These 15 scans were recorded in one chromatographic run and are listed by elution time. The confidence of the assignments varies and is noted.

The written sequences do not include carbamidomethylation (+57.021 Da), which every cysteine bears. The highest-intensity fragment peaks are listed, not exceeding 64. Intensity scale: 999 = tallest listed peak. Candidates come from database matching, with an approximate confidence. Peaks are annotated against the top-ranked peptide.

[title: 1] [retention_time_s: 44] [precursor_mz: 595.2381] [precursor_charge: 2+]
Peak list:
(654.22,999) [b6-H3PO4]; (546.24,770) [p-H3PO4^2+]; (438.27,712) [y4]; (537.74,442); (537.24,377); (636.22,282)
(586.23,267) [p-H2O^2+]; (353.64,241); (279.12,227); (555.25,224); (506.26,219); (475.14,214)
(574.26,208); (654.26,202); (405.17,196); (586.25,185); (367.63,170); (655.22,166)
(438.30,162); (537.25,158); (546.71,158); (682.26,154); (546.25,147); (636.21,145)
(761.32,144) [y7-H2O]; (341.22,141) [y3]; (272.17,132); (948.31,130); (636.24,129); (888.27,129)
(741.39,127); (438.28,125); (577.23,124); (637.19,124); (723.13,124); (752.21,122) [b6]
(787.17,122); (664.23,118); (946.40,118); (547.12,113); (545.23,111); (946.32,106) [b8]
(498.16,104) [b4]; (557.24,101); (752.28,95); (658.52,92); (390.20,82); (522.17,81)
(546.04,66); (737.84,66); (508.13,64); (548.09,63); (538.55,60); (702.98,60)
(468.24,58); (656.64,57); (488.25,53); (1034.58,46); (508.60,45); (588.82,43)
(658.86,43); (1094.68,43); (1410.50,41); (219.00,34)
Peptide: S[+79.9663]RSSSS[+79.9663]PPPK
Certainty: 0.20
Alternative assignments: SRSS[+79.9663]SS[+79.9663]PPPK (0.15); SRS[+79.9663]SSS[+79.9663]PPPK (0.15); SRSSS[+79.9663]S[+79.9663]PPPK (0.05)
Too few site-determining ions to place the modification firmly.

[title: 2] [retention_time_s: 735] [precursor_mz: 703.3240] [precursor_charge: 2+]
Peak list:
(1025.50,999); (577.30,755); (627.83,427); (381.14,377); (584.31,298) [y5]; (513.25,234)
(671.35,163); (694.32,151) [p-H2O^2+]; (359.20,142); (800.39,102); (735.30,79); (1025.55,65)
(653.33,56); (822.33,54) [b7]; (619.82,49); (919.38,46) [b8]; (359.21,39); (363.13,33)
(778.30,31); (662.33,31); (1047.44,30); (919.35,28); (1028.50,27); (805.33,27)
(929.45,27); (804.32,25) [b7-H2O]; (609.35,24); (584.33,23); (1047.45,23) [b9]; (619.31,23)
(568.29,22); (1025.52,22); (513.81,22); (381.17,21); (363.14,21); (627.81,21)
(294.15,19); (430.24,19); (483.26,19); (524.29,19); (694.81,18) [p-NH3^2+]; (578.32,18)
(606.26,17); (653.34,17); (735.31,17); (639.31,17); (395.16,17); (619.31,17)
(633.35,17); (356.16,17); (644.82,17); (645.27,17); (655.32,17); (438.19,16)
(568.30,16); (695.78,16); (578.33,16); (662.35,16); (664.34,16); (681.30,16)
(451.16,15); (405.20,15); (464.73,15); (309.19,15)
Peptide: LGPPDVY[+79.9663]PQDPK
Certainty: 0.90
Chemical formula: C61H93N14O22P
Residues the ladder does not order: L1-Y7, D10-K12

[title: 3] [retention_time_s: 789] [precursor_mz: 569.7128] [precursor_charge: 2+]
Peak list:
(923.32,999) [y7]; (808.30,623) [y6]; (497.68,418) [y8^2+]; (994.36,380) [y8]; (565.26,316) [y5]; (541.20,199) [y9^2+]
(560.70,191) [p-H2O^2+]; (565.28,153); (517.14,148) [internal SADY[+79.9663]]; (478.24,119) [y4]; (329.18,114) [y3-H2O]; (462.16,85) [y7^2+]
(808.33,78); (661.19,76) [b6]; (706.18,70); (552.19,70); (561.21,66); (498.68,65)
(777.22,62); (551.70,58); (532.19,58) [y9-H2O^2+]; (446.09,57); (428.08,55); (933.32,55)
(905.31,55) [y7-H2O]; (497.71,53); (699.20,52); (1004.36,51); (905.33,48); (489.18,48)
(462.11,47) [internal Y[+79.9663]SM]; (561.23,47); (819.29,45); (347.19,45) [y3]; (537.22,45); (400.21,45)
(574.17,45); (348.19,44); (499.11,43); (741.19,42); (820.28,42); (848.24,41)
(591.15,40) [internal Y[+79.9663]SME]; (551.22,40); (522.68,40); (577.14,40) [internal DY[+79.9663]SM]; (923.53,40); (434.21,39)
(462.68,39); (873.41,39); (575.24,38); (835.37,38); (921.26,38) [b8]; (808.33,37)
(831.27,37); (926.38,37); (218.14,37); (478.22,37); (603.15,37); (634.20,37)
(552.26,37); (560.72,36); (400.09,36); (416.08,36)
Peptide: GSADY[+79.9663]SMEAK
Certainty: 0.99
Chemical formula: C43H68N11O21PS
Source protein: Transducin-like enhancer protein 3 (TLE3, Q04726)
Residues the ladder does not order: A9-K10

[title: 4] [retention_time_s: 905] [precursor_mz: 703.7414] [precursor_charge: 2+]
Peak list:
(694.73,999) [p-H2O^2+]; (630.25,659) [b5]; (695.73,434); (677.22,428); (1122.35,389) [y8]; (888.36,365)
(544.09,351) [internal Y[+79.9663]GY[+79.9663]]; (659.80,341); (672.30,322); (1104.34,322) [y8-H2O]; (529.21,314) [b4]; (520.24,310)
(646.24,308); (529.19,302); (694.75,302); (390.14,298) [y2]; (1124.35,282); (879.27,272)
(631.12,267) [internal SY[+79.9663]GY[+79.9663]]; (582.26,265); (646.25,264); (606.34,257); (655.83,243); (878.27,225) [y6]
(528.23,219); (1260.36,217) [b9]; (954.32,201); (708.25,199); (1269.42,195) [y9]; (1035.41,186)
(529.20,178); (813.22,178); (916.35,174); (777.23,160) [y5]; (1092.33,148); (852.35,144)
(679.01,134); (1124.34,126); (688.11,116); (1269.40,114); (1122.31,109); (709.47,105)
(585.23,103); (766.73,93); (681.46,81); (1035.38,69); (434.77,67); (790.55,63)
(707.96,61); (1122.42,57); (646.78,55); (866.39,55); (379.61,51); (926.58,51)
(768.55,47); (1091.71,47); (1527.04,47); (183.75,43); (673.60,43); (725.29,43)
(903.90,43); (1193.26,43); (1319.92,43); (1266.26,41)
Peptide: HFEDTSY[+79.9663]GY[+79.9663]K
Certainty: 0.95
Chemical formula: C57H77N13O25P2
Source protein: Sestrin-1 (SESN1, Q9Y6P5)
Residues the ladder does not order: E3-D4, S6-G8

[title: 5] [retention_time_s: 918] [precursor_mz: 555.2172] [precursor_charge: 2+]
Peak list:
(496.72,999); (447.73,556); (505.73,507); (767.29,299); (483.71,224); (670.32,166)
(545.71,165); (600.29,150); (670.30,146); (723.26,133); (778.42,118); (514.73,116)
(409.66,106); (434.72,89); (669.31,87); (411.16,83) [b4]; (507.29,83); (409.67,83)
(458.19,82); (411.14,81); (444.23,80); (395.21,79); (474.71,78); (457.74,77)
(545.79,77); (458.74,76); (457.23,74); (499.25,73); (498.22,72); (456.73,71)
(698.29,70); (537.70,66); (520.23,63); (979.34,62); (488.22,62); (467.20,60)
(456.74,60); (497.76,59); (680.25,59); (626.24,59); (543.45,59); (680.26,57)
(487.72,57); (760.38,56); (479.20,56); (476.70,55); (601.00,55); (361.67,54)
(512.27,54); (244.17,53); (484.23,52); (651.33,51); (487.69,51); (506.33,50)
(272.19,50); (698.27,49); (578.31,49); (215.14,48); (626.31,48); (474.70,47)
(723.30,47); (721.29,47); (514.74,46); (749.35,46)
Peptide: HDGTSNS[+79.9663]PSK
Certainty: 0.30
Alternative assignments: HDGTS[+79.9663]NSPSK (0.20); HDGTSNSPS[+79.9663]K (0.05)
Too few site-determining ions to place the modification firmly.

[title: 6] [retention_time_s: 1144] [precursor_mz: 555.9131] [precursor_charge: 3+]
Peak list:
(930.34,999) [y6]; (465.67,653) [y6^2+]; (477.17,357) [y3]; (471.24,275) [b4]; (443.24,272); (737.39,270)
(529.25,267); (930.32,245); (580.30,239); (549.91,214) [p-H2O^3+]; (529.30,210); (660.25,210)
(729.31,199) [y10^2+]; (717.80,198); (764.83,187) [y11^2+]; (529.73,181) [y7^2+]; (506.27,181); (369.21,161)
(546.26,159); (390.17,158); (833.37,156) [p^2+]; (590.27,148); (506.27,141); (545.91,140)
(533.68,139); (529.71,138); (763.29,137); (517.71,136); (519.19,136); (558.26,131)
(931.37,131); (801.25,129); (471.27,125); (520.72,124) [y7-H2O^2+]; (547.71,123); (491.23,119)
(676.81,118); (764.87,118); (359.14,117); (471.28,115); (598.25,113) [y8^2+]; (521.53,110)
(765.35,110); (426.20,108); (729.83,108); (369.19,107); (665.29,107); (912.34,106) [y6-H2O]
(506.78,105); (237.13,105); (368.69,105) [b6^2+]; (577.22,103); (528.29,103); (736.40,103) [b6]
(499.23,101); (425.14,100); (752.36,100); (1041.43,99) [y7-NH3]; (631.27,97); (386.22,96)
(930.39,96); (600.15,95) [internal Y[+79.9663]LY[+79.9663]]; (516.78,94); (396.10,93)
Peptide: HAYVHKPY[+79.9663]LY[+79.9663]SK
Certainty: 0.98
Chemical formula: C73H106N18O23P2
Source protein: Biorientation of chromosomes in cell division protein 1-like 1 (BOD1L1, Q8NFC6)
Residues the ladder does not order: Y3-V4, P7-L9, Y10-K12

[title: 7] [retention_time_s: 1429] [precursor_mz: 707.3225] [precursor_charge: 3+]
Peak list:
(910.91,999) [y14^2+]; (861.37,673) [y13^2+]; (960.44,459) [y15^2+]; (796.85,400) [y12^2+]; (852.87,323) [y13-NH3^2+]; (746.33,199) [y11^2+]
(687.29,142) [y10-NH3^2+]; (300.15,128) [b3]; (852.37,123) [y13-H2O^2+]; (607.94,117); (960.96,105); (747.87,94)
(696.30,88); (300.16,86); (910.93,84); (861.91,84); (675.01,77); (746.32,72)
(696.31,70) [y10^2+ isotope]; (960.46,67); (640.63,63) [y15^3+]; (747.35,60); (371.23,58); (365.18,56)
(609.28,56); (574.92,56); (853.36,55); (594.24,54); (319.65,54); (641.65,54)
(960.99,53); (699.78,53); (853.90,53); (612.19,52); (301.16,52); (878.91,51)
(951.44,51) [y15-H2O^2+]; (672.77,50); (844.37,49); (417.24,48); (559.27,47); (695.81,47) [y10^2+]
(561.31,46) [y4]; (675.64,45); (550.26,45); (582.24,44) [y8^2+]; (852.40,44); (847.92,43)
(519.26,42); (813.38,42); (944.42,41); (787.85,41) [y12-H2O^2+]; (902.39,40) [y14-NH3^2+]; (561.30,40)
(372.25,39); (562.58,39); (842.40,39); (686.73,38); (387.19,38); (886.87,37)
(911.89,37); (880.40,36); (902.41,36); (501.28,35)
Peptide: AEVVETTQVY[+79.9663]TEEETRR
Certainty: 0.95
Chemical formula: C85H139N24O37P
Source protein: Plectin (PLEC, Q15149)
Residues the ladder does not order: A1-E2, Q8-V9, Y10-E13, E14-R17

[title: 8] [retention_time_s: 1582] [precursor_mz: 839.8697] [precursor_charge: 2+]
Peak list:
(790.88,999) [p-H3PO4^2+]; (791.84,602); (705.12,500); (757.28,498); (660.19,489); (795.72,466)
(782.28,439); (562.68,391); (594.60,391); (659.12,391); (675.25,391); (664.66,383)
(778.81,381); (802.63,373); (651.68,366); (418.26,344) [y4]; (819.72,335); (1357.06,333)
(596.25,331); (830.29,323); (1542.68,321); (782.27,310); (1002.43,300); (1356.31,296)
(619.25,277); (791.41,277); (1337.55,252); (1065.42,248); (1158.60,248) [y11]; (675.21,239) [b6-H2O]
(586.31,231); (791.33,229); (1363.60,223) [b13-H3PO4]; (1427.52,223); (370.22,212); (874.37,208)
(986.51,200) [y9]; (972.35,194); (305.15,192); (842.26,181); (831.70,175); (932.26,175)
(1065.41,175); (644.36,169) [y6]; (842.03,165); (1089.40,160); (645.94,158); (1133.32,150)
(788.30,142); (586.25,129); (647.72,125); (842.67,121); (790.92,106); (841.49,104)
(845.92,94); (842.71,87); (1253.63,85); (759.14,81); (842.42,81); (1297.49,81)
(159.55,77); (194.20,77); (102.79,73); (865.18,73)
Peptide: HS[+79.9663]SEATEVNPESLAK
Certainty: 0.80
Alternative assignments: HSS[+79.9663]EATEVNPESLAK (0.10)
Too few site-determining ions to place the modification firmly.
Source protein: Zinc finger ZZ-type and EF-hand domain-containing protein 1 (ZZEF1, O43149)

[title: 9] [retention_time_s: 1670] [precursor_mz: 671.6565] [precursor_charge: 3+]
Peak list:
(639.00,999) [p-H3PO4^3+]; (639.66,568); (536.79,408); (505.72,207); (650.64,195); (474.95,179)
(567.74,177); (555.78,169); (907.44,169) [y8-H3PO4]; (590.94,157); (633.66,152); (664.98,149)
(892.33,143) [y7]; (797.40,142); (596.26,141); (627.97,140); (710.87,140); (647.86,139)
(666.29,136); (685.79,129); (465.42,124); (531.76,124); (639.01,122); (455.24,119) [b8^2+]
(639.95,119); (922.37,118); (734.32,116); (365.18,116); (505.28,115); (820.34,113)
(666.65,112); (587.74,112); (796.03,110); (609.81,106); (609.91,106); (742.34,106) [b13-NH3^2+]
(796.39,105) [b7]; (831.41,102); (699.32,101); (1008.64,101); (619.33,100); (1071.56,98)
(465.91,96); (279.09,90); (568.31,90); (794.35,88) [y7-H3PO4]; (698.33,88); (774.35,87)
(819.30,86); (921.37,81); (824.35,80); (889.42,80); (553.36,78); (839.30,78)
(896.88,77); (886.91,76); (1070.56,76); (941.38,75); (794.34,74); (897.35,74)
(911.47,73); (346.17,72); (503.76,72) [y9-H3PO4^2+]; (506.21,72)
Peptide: ARPQDEVLVIDS[+79.9663]PHNSR
Certainty: 0.70
Alternative assignments: ARPQDEVLVIDSPHNS[+79.9663]R (0.20)
Too few site-determining ions to place the modification firmly.
Source protein: Zinc finger CCHC domain-containing protein 12 (ZCCHC12, Q6PEW1)

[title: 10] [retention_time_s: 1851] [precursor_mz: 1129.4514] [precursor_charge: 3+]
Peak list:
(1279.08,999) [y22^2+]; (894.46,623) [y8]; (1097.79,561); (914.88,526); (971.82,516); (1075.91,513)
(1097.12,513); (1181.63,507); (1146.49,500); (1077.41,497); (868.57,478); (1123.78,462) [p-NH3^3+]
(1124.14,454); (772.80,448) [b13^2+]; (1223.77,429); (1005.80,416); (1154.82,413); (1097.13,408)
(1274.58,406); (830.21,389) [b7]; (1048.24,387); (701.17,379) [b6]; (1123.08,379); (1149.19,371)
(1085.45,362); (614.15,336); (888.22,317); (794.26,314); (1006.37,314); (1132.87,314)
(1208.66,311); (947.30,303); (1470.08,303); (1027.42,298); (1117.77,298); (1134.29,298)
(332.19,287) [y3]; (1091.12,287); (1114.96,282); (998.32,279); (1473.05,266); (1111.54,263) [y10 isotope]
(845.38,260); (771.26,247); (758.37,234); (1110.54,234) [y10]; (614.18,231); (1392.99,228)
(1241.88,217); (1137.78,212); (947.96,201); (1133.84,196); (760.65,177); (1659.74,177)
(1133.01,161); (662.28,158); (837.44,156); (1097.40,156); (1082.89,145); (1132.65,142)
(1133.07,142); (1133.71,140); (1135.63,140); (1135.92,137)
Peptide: ESDS[+79.9663]DSEGPIQYRDEEDEDESYQSALANK
Certainty: 0.25
Alternative assignments: ES[+79.9663]DSDSEGPIQYRDEEDEDESYQSALANK (0.20); ESDSDS[+79.9663]EGPIQYRDEEDEDESYQSALANK (0.15)
Too few site-determining ions to place the modification firmly.

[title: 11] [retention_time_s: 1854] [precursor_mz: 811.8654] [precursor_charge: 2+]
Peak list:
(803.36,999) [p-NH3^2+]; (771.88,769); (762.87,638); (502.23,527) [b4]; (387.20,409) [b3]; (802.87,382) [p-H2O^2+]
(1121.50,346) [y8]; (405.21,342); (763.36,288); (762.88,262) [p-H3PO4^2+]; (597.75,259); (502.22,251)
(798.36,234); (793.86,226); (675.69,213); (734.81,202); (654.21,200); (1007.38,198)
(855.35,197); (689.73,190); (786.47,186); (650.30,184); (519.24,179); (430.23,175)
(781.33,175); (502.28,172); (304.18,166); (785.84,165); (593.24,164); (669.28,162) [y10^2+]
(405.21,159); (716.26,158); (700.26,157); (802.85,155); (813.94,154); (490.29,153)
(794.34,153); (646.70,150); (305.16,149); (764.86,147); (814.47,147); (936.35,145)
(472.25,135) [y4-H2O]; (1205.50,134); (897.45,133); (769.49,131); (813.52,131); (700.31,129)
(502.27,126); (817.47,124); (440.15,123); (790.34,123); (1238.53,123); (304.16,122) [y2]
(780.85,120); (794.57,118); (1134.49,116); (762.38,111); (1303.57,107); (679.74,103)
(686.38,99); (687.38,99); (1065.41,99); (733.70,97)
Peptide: RETDFY[+79.9663]LQSVER
Certainty: 0.45
Alternative assignments: RETDFYLQS[+79.9663]VER (0.40)
Too few site-determining ions to place the modification firmly.
Source protein: Activator of basal transcription 1 (ABT1, Q9ULW3)

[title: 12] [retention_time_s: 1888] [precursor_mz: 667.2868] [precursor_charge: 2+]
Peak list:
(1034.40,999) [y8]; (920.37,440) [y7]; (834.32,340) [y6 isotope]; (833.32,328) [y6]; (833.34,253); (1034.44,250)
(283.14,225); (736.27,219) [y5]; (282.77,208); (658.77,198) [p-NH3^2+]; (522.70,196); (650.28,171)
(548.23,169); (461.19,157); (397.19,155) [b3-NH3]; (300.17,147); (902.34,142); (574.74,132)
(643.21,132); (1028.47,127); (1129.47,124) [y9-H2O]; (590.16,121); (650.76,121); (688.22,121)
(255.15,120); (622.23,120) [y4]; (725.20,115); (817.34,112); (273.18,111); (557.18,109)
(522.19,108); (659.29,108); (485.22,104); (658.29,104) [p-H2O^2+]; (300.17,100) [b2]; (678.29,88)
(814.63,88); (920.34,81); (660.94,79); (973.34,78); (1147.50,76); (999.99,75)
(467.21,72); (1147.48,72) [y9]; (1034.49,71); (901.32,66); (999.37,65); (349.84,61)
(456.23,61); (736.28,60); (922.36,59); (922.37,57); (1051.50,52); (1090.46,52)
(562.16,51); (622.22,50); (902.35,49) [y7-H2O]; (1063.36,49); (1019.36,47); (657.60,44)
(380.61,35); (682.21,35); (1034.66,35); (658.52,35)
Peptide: WLNSPNTY[+79.9663]MK
Certainty: 0.99
Chemical formula: C57H85N14O19PS
Source protein: Gamma-adducin (ADD3, Q9UEY8)
Residues the ladder does not order: T7-K10

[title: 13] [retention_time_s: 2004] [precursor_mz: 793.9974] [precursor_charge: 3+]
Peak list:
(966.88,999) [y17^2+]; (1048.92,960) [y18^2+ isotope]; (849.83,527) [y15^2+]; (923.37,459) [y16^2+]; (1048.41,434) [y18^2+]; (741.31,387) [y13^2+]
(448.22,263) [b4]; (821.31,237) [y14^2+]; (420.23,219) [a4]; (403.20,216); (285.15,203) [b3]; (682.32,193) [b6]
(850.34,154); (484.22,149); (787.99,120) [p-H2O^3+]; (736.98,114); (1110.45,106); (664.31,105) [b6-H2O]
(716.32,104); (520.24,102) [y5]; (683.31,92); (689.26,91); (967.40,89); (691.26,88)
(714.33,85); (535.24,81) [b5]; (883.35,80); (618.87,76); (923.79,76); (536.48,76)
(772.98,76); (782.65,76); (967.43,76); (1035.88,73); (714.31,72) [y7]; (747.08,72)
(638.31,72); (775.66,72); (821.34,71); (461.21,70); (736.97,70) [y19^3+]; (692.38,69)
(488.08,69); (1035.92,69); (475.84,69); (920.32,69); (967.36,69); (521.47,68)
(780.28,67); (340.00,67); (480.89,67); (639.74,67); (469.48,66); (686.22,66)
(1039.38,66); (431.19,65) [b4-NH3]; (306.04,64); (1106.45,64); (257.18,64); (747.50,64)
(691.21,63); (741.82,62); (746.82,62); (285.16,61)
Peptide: GNLYSFGCPEY[+79.9663]GQLGHNSDGK
Certainty: 0.90
Chemical formula: C99H143N28O37PS
Source protein: Protein RCC2 (RCC2, Q9P258)
Residues the ladder does not order: G1-N2, P9-L14, G15-H16, N17-K21

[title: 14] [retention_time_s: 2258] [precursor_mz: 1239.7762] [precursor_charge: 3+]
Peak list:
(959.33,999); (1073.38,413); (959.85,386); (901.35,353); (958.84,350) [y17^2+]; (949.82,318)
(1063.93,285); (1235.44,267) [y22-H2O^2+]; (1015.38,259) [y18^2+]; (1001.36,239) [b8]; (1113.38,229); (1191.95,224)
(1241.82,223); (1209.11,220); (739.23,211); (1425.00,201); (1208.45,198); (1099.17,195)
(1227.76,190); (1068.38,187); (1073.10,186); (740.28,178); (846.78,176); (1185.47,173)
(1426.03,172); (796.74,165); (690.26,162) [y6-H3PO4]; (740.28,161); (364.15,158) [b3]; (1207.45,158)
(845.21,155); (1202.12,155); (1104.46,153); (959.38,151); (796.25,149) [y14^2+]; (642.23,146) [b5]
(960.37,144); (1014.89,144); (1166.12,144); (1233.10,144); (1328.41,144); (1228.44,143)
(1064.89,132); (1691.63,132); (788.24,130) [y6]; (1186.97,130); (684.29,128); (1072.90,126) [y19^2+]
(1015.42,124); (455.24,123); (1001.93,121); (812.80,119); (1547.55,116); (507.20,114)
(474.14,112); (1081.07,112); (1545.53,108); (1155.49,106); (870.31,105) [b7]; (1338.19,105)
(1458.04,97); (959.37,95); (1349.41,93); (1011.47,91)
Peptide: FSEMM[+15.9949]NNMGGDEDVDLPEVDGADDDSQDS[+79.9663]DDEK
Certainty: 0.50
Alternative assignments: FSEM[+15.9949]MNNMGGDEDVDLPEVDGADDDSQDS[+79.9663]DDEK (0.30); FSEMMNNM[+15.9949]GGDEDVDLPEVDGADDDSQDS[+79.9663]DDEK (0.05)
Too few site-determining ions to place the modification firmly.
Source protein: Prostaglandin E synthase 3 (PTGES3, Q15185)

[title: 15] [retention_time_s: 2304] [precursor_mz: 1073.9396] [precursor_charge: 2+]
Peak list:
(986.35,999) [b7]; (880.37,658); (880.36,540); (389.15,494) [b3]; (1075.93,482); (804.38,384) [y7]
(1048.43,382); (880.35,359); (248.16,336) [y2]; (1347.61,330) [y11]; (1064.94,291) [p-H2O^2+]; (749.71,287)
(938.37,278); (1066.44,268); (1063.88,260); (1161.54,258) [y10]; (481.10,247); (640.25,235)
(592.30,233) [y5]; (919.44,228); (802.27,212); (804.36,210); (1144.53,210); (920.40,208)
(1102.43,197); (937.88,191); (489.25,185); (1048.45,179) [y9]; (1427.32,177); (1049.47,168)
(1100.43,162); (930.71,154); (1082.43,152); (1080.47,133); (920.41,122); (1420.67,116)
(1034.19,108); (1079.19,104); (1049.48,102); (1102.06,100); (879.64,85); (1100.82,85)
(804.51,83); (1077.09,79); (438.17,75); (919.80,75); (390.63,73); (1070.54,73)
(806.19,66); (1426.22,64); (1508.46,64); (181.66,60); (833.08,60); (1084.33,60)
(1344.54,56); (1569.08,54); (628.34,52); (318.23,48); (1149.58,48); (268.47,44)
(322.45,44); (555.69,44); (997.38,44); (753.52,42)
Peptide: ICDPY[+79.9663]AWLEDPDSEQTK
Certainty: 0.90
Chemical formula: C90H132N21O36PS
Source protein: Prolyl endopeptidase (PREP, P48147)
Residues the ladder does not order: I1-D3, P4-A6, E9-D10, P11-D12, S13-Q15, T16-K17

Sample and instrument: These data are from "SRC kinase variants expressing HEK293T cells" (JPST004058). The sample is from Homo sapiens. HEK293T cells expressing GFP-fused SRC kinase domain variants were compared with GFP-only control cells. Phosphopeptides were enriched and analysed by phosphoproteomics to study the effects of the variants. Experimental condition: strain: HEK293T; material: cell lysate; extract: TiO2 phosphopeptide enrichment. Cleavage enzyme: trypsin.